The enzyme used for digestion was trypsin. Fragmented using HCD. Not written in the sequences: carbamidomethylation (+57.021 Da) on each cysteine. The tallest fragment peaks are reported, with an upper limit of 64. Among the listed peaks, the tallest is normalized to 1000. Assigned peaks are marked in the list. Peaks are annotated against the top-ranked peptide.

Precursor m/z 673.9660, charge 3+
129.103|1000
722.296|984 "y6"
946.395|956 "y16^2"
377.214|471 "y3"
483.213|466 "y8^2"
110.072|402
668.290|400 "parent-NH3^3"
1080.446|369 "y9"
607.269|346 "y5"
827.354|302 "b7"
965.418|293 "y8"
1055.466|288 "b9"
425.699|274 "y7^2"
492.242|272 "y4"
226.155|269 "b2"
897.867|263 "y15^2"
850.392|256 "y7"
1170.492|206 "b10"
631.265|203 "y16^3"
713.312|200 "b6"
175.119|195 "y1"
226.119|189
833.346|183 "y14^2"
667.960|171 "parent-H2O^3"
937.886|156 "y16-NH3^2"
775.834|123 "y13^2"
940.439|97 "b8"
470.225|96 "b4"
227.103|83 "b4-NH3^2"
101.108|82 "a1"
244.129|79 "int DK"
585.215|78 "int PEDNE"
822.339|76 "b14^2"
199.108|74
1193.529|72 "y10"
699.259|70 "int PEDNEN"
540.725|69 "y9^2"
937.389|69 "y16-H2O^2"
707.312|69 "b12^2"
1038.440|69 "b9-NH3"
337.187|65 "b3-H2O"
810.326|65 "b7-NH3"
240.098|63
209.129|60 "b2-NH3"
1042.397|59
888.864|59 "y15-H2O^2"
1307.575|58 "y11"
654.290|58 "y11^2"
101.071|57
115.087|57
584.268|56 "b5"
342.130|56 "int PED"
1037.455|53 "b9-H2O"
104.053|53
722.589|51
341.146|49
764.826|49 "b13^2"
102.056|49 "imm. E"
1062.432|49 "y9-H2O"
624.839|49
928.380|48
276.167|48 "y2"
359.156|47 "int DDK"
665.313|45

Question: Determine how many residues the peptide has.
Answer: 17 amino acid residues.

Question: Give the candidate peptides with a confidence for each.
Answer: KPEDNENLDDKDDDTTR
Certainty: 99%
Close rivals: none found